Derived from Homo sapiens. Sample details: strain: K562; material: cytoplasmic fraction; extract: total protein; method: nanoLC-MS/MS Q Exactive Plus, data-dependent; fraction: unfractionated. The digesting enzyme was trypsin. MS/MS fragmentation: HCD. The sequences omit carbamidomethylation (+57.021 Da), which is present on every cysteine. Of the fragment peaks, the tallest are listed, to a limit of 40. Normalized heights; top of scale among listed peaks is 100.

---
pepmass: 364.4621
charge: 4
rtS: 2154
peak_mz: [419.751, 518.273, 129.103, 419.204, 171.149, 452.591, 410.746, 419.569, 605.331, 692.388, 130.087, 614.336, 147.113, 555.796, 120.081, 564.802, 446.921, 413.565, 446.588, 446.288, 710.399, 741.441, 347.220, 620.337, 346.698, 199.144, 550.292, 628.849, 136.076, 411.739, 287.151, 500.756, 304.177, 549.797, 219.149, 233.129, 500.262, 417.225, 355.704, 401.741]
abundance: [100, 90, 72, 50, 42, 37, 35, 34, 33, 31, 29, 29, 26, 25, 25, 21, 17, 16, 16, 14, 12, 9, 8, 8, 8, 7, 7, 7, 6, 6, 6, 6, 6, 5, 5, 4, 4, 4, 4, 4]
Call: VVFRDPYRFKK
ID confidence: 0.99
PTMs: none
Elemental formula: C70H107N19O15
Calculated mass: 1453.8194 Da
Error: -0.1 ppm
Share of listed intensity explained: 67%
Species: Homo sapiens
Residues the ladder does not order: F3-D5, Y7-K10
Annotation:
419.751: y6++
518.273: int(VFRD)
129.103: y1-H2O
419.204: int(FRD)
171.149: a2
452.591: y10+++
419.569: y9+++
692.388: int(PYRFK)
130.087: y1-NH3
147.113: y1
120.081: Imm-F
741.441: y5
620.337: y9-NH3++
199.144: b2
628.849: y9++
136.076: Imm-Y
417.225: int(PYR)